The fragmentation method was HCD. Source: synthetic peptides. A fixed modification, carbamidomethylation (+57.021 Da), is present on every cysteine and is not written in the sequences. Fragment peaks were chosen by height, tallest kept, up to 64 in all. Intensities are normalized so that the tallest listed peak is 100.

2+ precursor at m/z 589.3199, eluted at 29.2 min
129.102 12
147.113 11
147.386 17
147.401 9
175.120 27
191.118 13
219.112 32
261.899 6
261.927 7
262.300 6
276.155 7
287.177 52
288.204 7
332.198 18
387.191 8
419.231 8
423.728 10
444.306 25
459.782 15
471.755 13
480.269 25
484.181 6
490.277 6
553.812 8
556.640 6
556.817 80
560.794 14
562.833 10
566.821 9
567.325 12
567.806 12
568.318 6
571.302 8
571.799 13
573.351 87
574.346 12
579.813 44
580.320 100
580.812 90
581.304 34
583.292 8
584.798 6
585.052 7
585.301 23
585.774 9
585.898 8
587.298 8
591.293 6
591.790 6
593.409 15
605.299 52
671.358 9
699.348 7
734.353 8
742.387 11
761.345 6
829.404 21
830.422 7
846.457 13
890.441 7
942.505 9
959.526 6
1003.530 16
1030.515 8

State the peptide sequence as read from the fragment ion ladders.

With a charge of 2+, the precursor at m/z 589.3199 amounts to 1176.625 Da as a neutral molecule.

Series: y; read from: C-terminus; start: water plus a proton (19.018):
y1 175.120: +156.102 = R
y2 288.204: +113.084 = L/I
y3 444.306: +156.102 = R
y4 573.351: +129.045 = E
y 846.457: +273.106 = a gap that may be C(+57.02) + L/I, or S + W (this step gives no order)
y 959.526: +113.069 = L/I
From the last y ion up to MH+: 218.11 = a gap that may be A + F (this step gives no order)

In the b series, reading runs from the N-terminus and begins at a proton (1.007):
b2 219.112: +218.105 = a gap that may be A + F (this step gives no order)
b3 332.198: +113.086 = L/I
b4 419.231: +87.033 = S
b 605.299: +186.068 = a gap that may be W, or A + D, or E + G (this step gives no order)
b 890.441: +285.142 = a gap that may be E + R, or V + W (this step gives no order)
b 1003.530: +113.089 = L/I
Final b -> MH+ less water: 156.09 = R

Putting the steps together: <218.105>LS<186.068>ERLR. This is not a full sequence. L stands for leucine or isoleucine, which have the same mass.

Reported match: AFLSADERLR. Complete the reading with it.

The gap of 218.105 is AF, calculated 218.106.
The gap of 186.068 is AD, calculated 186.064.
Peptide mass: 1176.625 Da (calculated).

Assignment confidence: 0.99
Peak assignments:
175.120,y1
191.118,a2
219.112,b2
288.204,y2
332.198,b3
387.191,int(LSAD)
419.231,b4
423.728,y7^2+
444.306,y3
471.755,y8-17^2+
480.269,y8^2+
553.812,y9^2+
573.351,y4
580.320,parent-18^2+
580.812,parent-17^2+
605.299,b6
671.358,y5-17
742.387,y6-17
846.457,y7
890.441,b8
942.505,y8-17
959.526,y8
1003.530,b9